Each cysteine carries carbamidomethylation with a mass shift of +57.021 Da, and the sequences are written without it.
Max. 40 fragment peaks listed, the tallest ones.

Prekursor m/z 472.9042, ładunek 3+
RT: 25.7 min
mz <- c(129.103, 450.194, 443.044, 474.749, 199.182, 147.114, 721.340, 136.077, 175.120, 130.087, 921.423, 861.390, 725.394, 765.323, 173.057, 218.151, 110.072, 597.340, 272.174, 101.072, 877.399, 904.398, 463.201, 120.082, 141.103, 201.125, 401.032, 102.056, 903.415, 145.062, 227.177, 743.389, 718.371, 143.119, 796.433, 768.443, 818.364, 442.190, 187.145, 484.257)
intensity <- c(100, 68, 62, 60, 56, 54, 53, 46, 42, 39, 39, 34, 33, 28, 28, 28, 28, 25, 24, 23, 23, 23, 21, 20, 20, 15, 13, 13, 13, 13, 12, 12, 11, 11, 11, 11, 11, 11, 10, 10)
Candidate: KAQDVAEDVDAGAK
Confidence in the match: 0.60
Competing matches: something unlisted (prob. 0.40)
Neutral mass: 1415.691 Da
Fragment matches:
101.072	Imm-Q
102.056	Imm-E
129.103	y1-H2O+
130.087	y1-NH3+
147.114	y1+
201.125	y2-NH3+
218.151	y2+

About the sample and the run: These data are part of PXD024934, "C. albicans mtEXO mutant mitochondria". Taxonomy: Candida albicans. The sample: material: isolated mitochondria; extract: FASP trypsin digest. Digestion: trypsin. The instrument was LTQ Orbitrap Elite, and the fragmentation method was HCD.